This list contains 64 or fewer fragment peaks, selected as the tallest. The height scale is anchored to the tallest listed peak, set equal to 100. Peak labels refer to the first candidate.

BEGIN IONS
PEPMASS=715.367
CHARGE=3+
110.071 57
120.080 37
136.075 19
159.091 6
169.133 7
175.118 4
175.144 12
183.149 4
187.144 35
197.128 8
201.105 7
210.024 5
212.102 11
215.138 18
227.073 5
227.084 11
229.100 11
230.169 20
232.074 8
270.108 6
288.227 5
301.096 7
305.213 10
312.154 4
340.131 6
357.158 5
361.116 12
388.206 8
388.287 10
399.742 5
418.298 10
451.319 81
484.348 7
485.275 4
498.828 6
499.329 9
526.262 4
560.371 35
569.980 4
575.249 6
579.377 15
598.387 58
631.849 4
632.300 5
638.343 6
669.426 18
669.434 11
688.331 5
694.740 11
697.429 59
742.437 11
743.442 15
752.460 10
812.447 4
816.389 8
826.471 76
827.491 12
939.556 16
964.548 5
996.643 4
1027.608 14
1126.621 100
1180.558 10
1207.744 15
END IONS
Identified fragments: 451.319 = y(1) +K(+304.21) | 598.387 = y(2) +F | 669.426 = y(3) +A | 827.491 = y(5) +GT | 215.138 = b(2) +TI | 575.249 = b(5) +AC(+57.02)E | 688.331 = b(6) +I | 816.389 = b(7) +Q | 752.460 = y(4)-H2O | 197.128 = b(2)-H2O | 187.144 = a(2) | 357.158 = internal QPM | 361.116 = internal AC(+57.02)E | 120.080 = Imm-F | 305.213 = whole tag
Best hit: TIAC(+57.02)EIQPMLC(+57.02)GTAFK(+304.21) (prob. 99%)
Modified residues: carbamidomethylation on C4, carbamidomethylation on C11 and a TMTpro tag on K16; Chemical formula: C87[13C]7H155N21[15N]2O27S3; Intensity explained: 32%; Precursor neutral mass: 2143.079 Da; Residues whose order the peaks leave open: T1-I2, A3-E5, P8-C11, G12-T13

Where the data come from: Digestion: trypsin. Acquisition instrument: Orbitrap Exploris 480. These are deconvoluted peaks, so an ion of higher charge, the precursor included, can appear at its 1+ m/z.